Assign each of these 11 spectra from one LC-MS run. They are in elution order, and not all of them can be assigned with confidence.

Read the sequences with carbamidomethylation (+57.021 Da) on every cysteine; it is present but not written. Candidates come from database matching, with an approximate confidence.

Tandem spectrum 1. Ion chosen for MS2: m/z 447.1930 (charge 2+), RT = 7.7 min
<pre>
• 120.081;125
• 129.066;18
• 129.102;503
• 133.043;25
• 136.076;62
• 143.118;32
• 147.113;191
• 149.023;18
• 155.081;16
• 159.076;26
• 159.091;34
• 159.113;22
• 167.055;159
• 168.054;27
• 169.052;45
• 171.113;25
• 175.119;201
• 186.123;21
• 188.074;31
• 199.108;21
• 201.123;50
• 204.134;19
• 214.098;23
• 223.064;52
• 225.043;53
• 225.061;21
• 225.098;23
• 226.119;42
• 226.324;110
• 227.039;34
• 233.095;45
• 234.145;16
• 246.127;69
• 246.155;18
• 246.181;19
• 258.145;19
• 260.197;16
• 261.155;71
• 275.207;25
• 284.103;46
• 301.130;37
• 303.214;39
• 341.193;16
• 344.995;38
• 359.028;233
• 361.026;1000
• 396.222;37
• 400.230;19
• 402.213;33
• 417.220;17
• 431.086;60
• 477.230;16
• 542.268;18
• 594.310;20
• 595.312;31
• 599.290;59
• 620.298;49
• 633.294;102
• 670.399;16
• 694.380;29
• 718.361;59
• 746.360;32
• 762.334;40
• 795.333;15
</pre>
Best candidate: MESENQR
Match confidence: 0.90
Could also be: none found
Modified residues: none; Molecular formula: C33H56N12O15S; Calculated mass: 892.3709 Da; Precursor mass error: +0.6 ppm; Bonds covered: 4 of 6; Measured neutral mass: 892.371 Da
Peak assignments:
175.119,y(1)
233.095,a(2)
417.220,y(3)
633.294,y(5)
762.334,y(6)

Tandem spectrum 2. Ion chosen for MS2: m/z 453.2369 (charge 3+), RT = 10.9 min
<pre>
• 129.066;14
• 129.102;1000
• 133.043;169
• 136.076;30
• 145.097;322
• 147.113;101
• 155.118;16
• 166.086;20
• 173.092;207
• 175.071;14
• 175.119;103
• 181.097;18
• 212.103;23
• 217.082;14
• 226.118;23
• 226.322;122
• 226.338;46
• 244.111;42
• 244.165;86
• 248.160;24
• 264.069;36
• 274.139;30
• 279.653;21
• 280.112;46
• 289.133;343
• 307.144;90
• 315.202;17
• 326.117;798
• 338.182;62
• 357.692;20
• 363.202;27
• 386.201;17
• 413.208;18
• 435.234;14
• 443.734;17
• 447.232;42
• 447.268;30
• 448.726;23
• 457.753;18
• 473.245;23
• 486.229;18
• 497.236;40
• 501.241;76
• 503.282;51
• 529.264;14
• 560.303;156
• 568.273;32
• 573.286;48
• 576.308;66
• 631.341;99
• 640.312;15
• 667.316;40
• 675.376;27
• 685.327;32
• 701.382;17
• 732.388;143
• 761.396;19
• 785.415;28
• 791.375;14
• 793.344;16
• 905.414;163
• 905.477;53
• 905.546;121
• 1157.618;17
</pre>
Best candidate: EADKAAAKEEAPK
Match confidence: 0.90
Could also be: none found
Modified residues: none; Molecular formula: C57H96N16O22; Calculated mass: 1356.6885 Da; Precursor mass error: +0.3 ppm; Bonds covered: 7 of 12; Taxon: Rattus norvegicus; Measured neutral mass: 1356.689 Da
Peak assignments:
129.102,y(1)-H2O
147.113,y(1)
173.092,a(2)
244.165,y(2)
315.202,y(3)
447.232,precursor-H2O(3+)
448.726,b(9)-H2O(2+)
457.753,y(9)(2+)
497.236,b(5)-H2O
568.273,b(6)-H2O
573.286,y(5)
701.382,y(6)
785.415,b(8)
1157.618,y(11)
Another precursor seems to contribute: TATAGPGTTK [z=2] - y(2) 248.160, b(3) 274.139, y(5) 503.282, y(6) 560.303, y(7) 631.341, y(8) 732.388

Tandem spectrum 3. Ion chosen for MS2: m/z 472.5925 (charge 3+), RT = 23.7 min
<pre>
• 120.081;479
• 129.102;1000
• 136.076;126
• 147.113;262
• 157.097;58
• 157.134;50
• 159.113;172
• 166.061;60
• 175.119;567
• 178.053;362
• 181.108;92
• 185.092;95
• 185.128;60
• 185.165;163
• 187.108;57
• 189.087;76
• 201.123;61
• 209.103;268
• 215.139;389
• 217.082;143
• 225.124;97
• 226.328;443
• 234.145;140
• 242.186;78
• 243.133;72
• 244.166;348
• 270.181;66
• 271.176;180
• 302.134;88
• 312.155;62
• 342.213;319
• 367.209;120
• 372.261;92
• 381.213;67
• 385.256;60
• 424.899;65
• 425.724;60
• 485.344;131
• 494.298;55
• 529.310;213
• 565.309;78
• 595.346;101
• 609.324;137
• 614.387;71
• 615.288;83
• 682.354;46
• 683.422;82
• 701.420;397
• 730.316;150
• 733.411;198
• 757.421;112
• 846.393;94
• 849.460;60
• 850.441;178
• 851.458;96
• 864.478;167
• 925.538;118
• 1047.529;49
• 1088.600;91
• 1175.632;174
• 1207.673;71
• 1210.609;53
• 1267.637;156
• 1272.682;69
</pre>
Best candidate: AHKLDNKDLFSK
Match confidence: 0.99
Could also be: none found
Modified residues: none; Molecular formula: C63H102N18O19; Calculated mass: 1414.7569 Da; Precursor mass error: -0.8 ppm; Bonds covered: 7 of 11; Taxon: Rattus norvegicus; Measured neutral mass: 1414.756 Da
Peak assignments:
120.081,immonium F
129.102,y(1)-H2O
147.113,y(1)
181.108,a(2)
209.103,b(2)
234.145,y(2)
381.213,y(3)
494.298,y(4)
565.309,b(5)
609.324,y(5)
851.458,y(7)
1207.673,y(10)

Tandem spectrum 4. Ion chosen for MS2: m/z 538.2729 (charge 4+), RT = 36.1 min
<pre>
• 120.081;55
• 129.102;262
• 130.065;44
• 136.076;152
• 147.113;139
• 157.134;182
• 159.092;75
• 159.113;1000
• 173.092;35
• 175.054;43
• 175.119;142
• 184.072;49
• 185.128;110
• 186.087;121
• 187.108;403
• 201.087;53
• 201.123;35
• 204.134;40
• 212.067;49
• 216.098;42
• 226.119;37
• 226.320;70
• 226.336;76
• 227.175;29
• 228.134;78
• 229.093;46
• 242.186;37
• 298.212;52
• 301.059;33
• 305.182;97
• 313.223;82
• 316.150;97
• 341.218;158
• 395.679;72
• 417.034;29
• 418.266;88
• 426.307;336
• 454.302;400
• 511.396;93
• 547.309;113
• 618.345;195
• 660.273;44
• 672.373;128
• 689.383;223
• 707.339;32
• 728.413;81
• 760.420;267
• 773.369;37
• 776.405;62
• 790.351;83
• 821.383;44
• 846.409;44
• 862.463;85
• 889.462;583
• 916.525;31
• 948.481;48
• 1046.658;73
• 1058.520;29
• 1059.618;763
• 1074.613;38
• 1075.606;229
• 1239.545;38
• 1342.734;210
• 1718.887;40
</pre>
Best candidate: NNWQGAHPADPGNRPHLIR
Match confidence: 0.60
Could also be: none found
Measured neutral mass: 2149.062 Da
Peak assignments:
159.092,immonium W
175.119,y(1)
212.067,b(2)-NH3
229.093,b(2)
395.679,b(7)-H2O(2+)
790.351,b(7)-H2O
1059.618,y(9)
1342.734,y(12)
1718.887,y(16)-NH3
Another precursor seems to contribute: SVEAAAELSAK [z=2] - y(1) 147.113, b(2) 187.108, y(3) 305.182, b(3) 316.150, y(4) 418.266, y(5) 547.309, y(6) 618.345, y(7) 689.383, y(8) 760.420, y(9) 889.462

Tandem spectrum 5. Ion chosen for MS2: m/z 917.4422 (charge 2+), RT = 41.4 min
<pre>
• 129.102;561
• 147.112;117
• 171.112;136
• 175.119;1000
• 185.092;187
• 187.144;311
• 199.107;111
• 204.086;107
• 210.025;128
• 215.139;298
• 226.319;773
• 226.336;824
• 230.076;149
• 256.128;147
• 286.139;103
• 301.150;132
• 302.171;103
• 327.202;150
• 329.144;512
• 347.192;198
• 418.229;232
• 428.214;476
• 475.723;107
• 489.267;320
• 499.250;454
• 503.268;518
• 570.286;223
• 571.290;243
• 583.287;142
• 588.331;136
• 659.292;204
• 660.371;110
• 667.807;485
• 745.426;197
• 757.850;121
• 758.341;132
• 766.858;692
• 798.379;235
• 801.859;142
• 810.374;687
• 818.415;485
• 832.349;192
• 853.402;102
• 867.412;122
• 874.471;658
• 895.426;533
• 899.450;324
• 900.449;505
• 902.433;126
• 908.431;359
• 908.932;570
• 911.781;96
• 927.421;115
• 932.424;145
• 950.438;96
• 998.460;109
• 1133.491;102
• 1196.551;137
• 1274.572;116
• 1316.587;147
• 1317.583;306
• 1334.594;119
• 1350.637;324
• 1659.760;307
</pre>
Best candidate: TLSPTPSAEGFQDGRDR
Match confidence: 0.90
Could also be: none found
Modified residues: none; Molecular formula: C76H120N24O29; Calculated mass: 1832.8653 Da; Precursor mass error: +2.5 ppm; Bonds covered: 6 of 16; Taxon: Rattus norvegicus; Measured neutral mass: 1832.870 Da
Peak assignments:
175.119,y(1)
187.144,a(2)
215.139,b(2)
256.128,internal PSA
286.139,internal SPT
302.171,b(3)
475.723,y(8)(2+)
503.268,y(4)
659.292,y(12)-NH3(2+)
667.807,y(12)(2+)
757.850,y(14)-H2O(2+)
758.341,y(14)-NH3(2+)
766.858,y(14)(2+)
801.859,y(15)-NH3(2+)
810.374,y(15)(2+)
908.431,precursor-H2O(2+)
908.932,precursor-NH3(2+)
932.424,y(8)-H2O
950.438,y(8)
1133.491,y(10)-NH3
1316.587,y(12)-H2O
1317.583,y(12)-NH3
1659.760,b(16)

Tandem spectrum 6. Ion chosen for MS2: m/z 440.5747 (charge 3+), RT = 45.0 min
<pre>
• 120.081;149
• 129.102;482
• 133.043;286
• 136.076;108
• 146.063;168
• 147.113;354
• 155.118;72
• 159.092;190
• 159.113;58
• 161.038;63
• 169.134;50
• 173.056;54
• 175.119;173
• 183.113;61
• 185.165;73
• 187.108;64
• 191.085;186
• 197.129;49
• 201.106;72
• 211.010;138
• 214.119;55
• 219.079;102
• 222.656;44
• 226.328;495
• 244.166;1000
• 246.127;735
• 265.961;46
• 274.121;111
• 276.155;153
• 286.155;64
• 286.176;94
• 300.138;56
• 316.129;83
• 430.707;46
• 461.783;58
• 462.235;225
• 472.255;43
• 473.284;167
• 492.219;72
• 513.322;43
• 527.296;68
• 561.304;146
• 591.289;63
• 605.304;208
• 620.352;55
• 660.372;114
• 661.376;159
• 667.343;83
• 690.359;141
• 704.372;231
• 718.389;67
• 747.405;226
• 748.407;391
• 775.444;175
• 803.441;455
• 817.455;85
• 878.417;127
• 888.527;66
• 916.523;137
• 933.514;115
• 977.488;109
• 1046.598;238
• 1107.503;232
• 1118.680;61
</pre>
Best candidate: CLLIGFEAAGLR
Match confidence: 0.45
Could also be: none found
Measured neutral mass: 1318.702 Da
Peak assignments:
120.081,immonium F
133.043,a(1)
175.119,y(1)
246.127,a(2)
274.121,b(2)
704.372,b(6)
933.514,y(9)
1046.598,y(10)
Another precursor seems to contribute: MSVVWEK [z=2] - y(1) 147.113, b(2) 219.079, y(2) 276.155, y(3) 462.235, y(4) 561.304, y(5) 660.372, y(6) 747.405

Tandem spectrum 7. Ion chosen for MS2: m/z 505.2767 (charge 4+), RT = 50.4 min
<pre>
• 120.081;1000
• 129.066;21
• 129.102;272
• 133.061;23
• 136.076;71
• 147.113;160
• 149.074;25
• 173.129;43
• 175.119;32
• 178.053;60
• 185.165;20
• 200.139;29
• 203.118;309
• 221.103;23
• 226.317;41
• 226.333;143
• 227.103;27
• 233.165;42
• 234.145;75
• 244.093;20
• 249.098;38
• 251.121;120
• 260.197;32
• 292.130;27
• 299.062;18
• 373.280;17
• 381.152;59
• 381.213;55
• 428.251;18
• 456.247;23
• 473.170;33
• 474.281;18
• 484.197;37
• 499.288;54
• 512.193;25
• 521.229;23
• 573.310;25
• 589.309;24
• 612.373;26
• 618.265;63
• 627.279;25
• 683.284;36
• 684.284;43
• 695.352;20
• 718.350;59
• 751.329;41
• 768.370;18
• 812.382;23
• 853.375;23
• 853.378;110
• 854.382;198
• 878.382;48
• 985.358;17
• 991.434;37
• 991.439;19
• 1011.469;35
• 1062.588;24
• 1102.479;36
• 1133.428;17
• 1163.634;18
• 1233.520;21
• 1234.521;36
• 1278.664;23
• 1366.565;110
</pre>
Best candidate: AKLDALQDTGMNHHLLLK
Match confidence: 0.90
Could also be: none found
Modified residues: none; Molecular formula: C88H148N26O26S; Calculated mass: 2017.0779 Da; Precursor mass error: -0.1 ppm; Bonds covered: 10 of 17; Taxon: Rattus norvegicus; Measured neutral mass: 2017.078 Da
Peak assignments:
129.102,y(1)-H2O
147.113,y(1)
200.139,b(2)
260.197,y(2)
373.280,y(3)
428.251,b(4)
499.288,b(5)
573.310,y(10)-H2O(2+)
612.373,b(6)
695.352,y(12)-NH3(2+)
1062.588,y(9)
1163.634,y(10)
1278.664,y(11)
Another precursor seems to contribute: FMDQHPEMDFSK [z=3] - y(2) 234.145, y(3) 381.213, y(5) 627.279, y(7) 853.375, y(10) 1233.520

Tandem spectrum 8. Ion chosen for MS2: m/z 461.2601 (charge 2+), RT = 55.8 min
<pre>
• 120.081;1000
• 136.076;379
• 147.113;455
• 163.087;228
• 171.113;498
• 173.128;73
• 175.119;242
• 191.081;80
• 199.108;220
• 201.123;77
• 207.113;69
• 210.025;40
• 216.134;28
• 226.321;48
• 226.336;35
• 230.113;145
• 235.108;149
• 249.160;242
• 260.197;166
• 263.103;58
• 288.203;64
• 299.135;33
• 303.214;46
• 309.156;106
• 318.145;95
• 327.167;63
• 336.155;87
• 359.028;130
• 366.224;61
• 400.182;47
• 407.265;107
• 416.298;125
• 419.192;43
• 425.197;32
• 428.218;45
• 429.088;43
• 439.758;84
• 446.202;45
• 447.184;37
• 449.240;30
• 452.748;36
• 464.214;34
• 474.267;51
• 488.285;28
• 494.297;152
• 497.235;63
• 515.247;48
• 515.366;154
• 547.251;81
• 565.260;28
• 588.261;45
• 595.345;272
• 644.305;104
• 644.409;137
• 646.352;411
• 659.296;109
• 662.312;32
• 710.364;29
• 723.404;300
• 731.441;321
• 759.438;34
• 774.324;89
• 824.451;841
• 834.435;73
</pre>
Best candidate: NYEVKLR
Match confidence: 0.90
Could also be: none found
Modified residues: none; Molecular formula: C41H68N12O12; Calculated mass: 920.5080 Da; Precursor mass error: -2.5 ppm; Bonds covered: 5 of 6; Taxon: Rattus norvegicus; Measured neutral mass: 920.506 Da
Peak assignments:
136.076,immonium Y
175.119,y(1)
288.203,y(2)
416.298,y(3)
452.748,precursor-NH3(2+)
515.366,y(4)
644.409,y(5)

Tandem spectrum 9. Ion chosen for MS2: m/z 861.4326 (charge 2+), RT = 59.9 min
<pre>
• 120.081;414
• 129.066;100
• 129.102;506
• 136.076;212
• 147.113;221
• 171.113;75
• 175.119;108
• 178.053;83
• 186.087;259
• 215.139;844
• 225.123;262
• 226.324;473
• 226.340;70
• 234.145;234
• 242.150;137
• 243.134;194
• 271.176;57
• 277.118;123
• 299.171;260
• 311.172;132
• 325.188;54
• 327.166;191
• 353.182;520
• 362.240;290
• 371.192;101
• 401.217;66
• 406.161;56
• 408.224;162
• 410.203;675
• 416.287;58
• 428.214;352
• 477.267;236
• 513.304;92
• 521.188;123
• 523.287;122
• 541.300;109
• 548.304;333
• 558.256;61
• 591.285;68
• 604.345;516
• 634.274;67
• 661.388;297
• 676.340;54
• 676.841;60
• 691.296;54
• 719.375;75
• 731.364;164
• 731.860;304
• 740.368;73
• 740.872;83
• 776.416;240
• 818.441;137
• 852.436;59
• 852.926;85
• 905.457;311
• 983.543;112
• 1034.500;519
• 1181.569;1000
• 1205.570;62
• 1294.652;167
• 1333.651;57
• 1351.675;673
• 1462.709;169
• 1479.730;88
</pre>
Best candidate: EIQGLFEEDIADKSK
Match confidence: 0.99
Could also be: none found
Modified residues: none; Molecular formula: C75H120N18O28; Calculated mass: 1720.8519 Da; Precursor mass error: -0.8 ppm; Bonds covered: 13 of 14; Taxon: Rattus norvegicus; Measured neutral mass: 1720.851 Da
Peak assignments:
120.081,immonium F
129.102,y(1)-H2O
147.113,y(1)
171.113,internal GL
186.087,internal QG
215.139,a(2)
225.123,b(2)-H2O
234.145,y(2)
242.150,internal IQ
243.134,b(2)
277.118,internal FE
299.171,internal IQG
353.182,b(3)-H2O
362.240,y(3)
371.192,b(3)
406.161,internal FEE
410.203,b(4)-H2O
428.214,b(4)
477.267,y(4)
513.304,a(5)
521.188,internal FEED
523.287,b(5)-H2O
541.300,b(5)
548.304,y(5)
591.285,y(10)(2+)
661.388,y(6)
676.340,y(12)(2+)
676.841,y(12)(2+)+i
731.364,y(13)-H2O(2+)
731.860,y(13)-NH3(2+)
740.368,y(13)(2+)
740.872,y(13)(2+)+i
776.416,y(7)
852.926,precursor-NH3(2+)
905.457,y(8)
1034.500,y(9)
1181.569,y(10)
1294.652,y(11)
1351.675,y(12)
1462.709,y(13)-NH3
1479.730,y(13)

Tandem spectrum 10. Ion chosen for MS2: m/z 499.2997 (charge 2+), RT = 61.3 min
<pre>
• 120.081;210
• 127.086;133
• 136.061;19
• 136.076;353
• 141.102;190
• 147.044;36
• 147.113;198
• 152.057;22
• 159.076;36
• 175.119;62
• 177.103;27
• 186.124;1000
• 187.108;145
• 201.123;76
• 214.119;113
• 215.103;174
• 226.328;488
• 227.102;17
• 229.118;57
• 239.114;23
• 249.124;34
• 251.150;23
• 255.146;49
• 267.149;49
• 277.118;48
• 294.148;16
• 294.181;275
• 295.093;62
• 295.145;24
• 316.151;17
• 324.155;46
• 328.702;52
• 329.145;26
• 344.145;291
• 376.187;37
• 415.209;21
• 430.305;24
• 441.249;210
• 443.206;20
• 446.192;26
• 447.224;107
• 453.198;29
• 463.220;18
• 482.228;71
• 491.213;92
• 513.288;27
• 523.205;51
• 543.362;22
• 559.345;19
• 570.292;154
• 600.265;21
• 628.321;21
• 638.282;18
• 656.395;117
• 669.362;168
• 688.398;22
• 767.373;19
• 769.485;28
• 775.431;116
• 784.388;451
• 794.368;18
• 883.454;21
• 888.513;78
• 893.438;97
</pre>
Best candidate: EVLPELGIK
Match confidence: 0.90
Could also be: none found
Modified residues: none; Molecular formula: C46H80N10O14; Calculated mass: 996.5855 Da; Precursor mass error: -0.7 ppm; Bonds covered: 5 of 8; Measured neutral mass: 996.585 Da
Peak assignments:
147.113,y(1)
201.123,a(2)
229.118,b(2)
328.702,y(6)(2+)
430.305,y(4)
559.345,y(5)
656.395,y(6)
769.485,y(7)
Another precursor seems to contribute: NVDVEFFK [z=2] - b(2) 214.119, y(2) 294.181, b(3) 329.145, y(3) 441.249, y(4) 570.292, y(5) 669.362, y(6) 784.388, y(7) 883.454

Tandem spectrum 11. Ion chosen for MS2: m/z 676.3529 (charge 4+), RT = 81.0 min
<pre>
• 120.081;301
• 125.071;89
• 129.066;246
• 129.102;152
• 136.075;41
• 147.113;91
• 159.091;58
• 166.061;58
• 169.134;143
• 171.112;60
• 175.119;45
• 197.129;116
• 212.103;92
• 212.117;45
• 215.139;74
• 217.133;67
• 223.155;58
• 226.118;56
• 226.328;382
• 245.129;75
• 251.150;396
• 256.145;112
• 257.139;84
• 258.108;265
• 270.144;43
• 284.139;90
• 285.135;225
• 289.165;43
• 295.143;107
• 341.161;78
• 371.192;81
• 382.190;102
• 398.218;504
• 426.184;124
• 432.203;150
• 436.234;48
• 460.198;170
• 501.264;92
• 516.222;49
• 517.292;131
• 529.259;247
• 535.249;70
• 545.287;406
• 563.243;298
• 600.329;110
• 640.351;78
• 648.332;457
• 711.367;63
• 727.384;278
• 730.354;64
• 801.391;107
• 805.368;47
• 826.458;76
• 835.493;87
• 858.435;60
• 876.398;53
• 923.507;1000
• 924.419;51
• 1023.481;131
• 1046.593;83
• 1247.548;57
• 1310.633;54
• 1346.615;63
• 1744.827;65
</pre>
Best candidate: GAEIVADTFRDFAVSTVPVSGASHLR
Match confidence: 0.90
Could also be: none found
Modified residues: none; Molecular formula: C119H188N34O38; Calculated mass: 2701.3824 Da; Precursor mass error: +0.0 ppm; Bonds covered: 9 of 25; Taxon: Rattus norvegicus; Measured neutral mass: 2701.382 Da
Peak assignments:
120.081,immonium F
129.066,b(2)
175.119,y(1)
258.108,b(3)
371.192,b(4)
600.329,y(17)(3+)
640.351,y(6)
727.384,y(7)
826.458,y(8)
923.507,y(9)

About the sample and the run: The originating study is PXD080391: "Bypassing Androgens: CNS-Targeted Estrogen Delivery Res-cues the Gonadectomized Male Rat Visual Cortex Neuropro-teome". The analysed material came from Rattus norvegicus. Recorded for this sample: strain: Brown Norway; material: visual cortex. Digestion: trypsin. Spectrometer: Orbitrap Exploris 480.